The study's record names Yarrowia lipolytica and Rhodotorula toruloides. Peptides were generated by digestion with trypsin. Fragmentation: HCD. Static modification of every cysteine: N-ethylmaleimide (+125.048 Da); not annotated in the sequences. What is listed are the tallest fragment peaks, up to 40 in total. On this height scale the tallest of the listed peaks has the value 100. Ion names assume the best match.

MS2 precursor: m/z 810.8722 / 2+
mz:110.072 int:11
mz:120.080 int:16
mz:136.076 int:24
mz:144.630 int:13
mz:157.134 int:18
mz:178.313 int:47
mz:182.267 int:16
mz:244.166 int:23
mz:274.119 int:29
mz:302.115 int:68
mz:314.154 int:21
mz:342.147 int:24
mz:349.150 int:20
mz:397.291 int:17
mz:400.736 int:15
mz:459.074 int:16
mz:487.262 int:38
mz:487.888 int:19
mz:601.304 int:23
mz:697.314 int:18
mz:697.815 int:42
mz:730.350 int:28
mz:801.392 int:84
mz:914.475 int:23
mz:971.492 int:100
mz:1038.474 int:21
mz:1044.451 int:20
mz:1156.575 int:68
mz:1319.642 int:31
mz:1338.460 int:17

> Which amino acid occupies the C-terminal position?
Arginine, symbol R.

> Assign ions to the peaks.
487.262  y5
601.304  y6 +N
730.350  y7 +E
801.392  y8 +A
914.475  y9 +L
971.492  y10 +G
1156.575  y12 +GQ
1319.642  y13 +Y
302.115  b2 +DW
274.119  a2
349.150  internal-YGQ
136.076  immonium Y

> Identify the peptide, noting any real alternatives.
DWYGQGLAENPGTGR
Posterior probability: 99%
Runners-up: none

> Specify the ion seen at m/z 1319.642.
mz=1319.642; ion=y13; description=the last 13 residues (YGQGLAENPGTGR), charge 1+

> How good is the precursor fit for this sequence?
Since the calculated m/z is 810.8737, the error works out to -1.8 ppm.

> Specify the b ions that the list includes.
b2.

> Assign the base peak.
Identity of m/z 971.492: y10 - the last 10 residues (GLAENPGTGR), charge 1+.